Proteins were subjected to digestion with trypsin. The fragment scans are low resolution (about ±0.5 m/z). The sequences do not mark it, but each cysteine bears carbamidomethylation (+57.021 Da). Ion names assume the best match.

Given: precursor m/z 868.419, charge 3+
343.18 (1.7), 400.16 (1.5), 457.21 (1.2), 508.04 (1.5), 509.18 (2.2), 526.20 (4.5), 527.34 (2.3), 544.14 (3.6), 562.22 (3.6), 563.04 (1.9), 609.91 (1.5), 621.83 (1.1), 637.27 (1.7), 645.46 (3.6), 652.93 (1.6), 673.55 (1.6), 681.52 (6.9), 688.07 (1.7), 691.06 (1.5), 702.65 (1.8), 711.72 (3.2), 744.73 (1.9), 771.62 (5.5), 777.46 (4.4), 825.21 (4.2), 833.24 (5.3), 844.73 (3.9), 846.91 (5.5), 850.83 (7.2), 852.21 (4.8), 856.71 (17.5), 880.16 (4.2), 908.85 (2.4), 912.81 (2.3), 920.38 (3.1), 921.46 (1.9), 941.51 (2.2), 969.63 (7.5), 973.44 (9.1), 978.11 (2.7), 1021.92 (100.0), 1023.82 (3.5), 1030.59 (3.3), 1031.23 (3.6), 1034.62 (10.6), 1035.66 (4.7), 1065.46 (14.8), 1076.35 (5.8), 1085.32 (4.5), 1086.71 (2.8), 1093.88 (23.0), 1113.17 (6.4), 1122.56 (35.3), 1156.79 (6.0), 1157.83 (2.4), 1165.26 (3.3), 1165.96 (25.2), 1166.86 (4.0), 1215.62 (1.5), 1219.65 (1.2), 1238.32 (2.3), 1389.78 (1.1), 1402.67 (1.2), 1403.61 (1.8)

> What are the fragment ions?
844.73,y15++
880.16,y16++
973.44,y18++
1021.92,y19++
1065.46,y20++
1093.88,y21++
1122.56,y22++
1165.96,y23++
562.22,b7
1086.71,b22++
544.14,b7-H2O

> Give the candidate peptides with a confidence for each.
SGESGGSPGEASILDELKTDLQGEAR
Conf.: high

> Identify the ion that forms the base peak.
The ion at m/z 1021.92 is y19++, corresponding to the last 19 residues (PGEASILDELKTDLQGEAR), charge 2+.

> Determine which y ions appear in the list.
y15, y16, y18, y19, y20, y21, y22 and y23.

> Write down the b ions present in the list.
b7 and b22.

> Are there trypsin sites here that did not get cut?
After K18; 1 in total.